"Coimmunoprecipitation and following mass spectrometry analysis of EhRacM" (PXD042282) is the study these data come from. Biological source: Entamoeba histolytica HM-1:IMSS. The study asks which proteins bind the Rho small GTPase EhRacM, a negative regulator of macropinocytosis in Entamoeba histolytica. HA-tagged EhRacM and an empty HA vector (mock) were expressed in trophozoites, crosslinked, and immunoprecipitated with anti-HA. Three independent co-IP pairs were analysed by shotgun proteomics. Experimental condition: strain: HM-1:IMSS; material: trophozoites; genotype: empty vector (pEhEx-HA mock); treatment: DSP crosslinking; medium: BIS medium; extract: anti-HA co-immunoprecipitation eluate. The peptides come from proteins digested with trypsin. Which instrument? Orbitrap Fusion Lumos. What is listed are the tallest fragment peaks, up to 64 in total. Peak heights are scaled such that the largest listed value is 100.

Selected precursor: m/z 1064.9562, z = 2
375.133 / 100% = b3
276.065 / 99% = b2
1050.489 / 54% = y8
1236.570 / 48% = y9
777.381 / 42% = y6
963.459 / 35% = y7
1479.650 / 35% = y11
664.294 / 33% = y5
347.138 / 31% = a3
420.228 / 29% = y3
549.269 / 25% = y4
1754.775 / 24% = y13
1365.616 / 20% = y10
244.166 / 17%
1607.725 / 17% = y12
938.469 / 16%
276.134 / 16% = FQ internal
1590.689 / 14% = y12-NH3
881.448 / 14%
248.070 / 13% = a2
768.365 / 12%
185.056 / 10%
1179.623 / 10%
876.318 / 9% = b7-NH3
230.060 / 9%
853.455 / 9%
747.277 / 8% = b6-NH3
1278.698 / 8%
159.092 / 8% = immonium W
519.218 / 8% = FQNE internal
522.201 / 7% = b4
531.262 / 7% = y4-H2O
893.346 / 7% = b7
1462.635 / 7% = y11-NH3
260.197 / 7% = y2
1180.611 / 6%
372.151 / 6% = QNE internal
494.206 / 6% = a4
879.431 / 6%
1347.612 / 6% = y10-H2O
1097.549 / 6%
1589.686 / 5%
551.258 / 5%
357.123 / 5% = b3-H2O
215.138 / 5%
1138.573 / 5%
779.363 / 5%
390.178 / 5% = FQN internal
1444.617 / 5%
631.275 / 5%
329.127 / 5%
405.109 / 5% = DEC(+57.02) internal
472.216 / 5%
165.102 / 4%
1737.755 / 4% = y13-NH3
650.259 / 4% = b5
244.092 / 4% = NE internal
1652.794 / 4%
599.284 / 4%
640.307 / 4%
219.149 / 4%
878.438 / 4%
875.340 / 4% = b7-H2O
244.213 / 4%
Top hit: C(+57.02)DVFQNEWSWLDEC(+57.02)IK
Confidence in the match: 0.99
Formula: C94H133N23O30S2
Monoisotopic mass: 2127.9030 Da
Share of listed intensity explained: 79%
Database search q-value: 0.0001
Protein match: Uncharacterized protein (EHI_050520, C4LTS5)
Taxon: Entamoeba histolytica
Measured neutral mass: 2127.898 Da
Residues whose order the peaks leave open: C1-D2, I15-K16